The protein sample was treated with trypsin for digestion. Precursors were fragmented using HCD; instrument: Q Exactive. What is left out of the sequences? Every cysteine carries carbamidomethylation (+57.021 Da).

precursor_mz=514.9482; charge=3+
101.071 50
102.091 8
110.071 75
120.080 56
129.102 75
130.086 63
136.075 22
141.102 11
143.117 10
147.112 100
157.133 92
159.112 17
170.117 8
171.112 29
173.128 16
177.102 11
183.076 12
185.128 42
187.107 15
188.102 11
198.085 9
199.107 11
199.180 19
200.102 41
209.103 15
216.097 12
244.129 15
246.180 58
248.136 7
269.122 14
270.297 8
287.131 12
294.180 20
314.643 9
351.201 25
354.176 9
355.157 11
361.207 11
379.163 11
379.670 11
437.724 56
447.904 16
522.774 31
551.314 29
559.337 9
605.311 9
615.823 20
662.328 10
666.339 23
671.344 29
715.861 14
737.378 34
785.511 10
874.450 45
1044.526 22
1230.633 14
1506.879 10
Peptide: IAQSVGLHADSIGFK
Confidence: confident, 99%
Calculated mass: 1541.8202 Da
Precursor error: +1.7 ppm
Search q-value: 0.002
Neutral mass: 1541.823 Da
Fragment matches:
  101.071 imm Q
  110.071 imm H
  120.080 imm F
  129.102 y1-H2O
  130.086 y1-NH3
  143.117 internal GL-CO
  147.112 y1
  157.133 a2
  159.112 internal SV-CO
  171.112 internal GL
  185.128 b2
  187.107 internal SV
  188.102 internal QS-CO
  198.085 internal QS-H2O
  200.102 internal AQ
  209.103 internal HA
  216.097 internal QS
  244.129 internal SVG
  269.122 internal AQS-H2O
  287.131 internal AQS
  294.180 y2
  351.201 y3
  437.724 y8 2+
  522.774 y10 2+
  551.314 y5
  615.823 y12 2+
  666.339 y6
  671.344 y13-NH3 2+
  737.378 y7
  874.450 y8
  1230.633 y12